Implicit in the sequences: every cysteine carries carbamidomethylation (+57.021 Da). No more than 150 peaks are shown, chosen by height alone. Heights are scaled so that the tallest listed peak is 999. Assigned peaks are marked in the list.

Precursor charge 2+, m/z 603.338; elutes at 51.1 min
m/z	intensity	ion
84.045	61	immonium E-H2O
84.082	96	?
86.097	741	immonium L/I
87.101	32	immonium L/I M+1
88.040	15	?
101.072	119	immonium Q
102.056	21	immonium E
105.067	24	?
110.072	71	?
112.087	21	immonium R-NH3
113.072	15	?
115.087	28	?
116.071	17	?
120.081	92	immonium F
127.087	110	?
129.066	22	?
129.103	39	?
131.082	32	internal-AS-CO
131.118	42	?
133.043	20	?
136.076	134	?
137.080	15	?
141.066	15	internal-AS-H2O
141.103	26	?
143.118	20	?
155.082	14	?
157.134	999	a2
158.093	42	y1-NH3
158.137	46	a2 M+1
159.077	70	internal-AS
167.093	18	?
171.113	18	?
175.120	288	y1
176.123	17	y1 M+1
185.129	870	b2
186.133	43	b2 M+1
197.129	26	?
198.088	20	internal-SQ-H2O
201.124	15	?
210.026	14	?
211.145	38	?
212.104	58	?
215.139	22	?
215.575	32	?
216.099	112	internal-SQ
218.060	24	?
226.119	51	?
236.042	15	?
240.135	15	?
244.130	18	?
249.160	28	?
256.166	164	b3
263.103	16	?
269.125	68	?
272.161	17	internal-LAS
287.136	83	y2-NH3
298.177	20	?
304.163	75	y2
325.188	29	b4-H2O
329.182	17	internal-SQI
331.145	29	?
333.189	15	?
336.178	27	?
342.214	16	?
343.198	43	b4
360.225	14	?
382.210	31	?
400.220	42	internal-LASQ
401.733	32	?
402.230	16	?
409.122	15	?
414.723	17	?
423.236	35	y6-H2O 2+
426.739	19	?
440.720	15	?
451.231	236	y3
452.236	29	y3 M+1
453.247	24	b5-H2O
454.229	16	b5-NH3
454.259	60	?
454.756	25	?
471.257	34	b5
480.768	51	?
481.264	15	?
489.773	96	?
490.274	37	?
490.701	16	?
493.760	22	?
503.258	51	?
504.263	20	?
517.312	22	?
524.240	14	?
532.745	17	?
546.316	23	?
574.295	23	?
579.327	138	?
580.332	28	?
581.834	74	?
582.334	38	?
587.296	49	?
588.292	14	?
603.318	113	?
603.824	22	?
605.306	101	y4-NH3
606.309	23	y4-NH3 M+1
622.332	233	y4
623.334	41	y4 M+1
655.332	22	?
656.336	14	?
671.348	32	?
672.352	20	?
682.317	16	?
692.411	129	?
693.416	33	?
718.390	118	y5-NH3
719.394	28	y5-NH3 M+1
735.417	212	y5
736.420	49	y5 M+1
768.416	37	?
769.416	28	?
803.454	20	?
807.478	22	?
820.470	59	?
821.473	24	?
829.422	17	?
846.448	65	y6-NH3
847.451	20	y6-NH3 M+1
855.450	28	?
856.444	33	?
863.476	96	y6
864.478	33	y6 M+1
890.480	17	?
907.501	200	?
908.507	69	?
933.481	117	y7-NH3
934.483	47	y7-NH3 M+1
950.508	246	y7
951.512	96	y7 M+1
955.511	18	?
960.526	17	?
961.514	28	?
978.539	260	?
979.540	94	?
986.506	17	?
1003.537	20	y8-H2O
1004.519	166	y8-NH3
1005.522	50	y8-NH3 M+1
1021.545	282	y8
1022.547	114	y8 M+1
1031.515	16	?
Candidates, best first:
1. ALASQIK[+43.0058]FER	90%
Elemental formula: C53H88N16O16 | Calculated monoisotopic mass: 1204.6564 Da | Intensity explained: 64% | Bonds covered: 8 of 9 | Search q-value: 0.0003 | Species: Methanococcus maripaludis | Precursor neutral mass: 1204.661 Da | Stretches of unproven order: A1-L2

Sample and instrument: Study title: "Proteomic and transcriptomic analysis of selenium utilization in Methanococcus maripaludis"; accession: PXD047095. Derived from Methanococcus maripaludis. Sample details: strain: JJ (DSM 2067); genome: CP026606; material: cells; medium: McSe medium. The sample was digested using trypsin. Fragmentation was carried out by HCD, with Q Exactive as the instrument.